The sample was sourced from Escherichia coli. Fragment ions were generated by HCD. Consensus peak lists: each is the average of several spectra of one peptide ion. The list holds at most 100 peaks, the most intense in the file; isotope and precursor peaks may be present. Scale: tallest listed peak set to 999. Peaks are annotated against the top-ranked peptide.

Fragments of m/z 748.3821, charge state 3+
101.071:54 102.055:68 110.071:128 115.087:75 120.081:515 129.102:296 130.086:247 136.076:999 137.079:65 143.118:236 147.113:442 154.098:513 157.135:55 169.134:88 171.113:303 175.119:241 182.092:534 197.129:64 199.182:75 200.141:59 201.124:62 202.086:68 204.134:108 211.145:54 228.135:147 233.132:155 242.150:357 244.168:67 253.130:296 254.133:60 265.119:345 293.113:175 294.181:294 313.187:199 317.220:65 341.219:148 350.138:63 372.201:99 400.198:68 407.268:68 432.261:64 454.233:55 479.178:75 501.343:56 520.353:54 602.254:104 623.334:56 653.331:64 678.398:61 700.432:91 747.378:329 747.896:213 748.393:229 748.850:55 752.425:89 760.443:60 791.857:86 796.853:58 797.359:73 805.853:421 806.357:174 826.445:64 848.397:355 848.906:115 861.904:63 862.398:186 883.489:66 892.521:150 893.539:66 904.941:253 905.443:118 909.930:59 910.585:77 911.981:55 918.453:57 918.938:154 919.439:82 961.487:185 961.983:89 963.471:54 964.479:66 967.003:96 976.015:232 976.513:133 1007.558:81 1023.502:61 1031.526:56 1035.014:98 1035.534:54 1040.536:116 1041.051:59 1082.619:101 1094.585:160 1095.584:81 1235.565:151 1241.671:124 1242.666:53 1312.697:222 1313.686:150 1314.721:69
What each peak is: Imm-Q 101.071 | Imm-E 102.055 | Imm-F 120.081 | y1-H2O 129.102 | y1-NH3 130.086 | Imm-Y 136.076 | Imm-Y 13C 137.079 | y1 147.113 | y3(2+) 204.134 | a2 265.119 | b2 293.113 | y2 294.181 | y5(2+) 317.220 | internal NIL 341.219 | b3 350.138 | y3 407.268 | b4 479.178 | y4 520.353 | precursor(3+) 748.393 | b14-H2O(2+) 796.853 | b14-H2O(2+) 13C 797.359 | b14(2+) 805.853 | b14(2+) 13C 806.357 | y14(2+) 826.445 | b15(2+) 862.398 | b16-H2O(2+) 909.930 | b16(2+) 918.938 | b16(2+) 13C 919.439 | y17(2+) 976.015 | y17(2+) 13C 976.513 | y18-H2O(2+) 1031.526 | y18(2+) 1040.536 | y18(2+) 13C 1041.051
Putative peptide: YEGEIIQSDRPGENILLFK + a sodium ion in place of a proton (+21.982 Da) (site open) [0.99]
Source protein: Lactaldehyde dehydrogenase (aldA, P25553)
Organism: Escherichia coli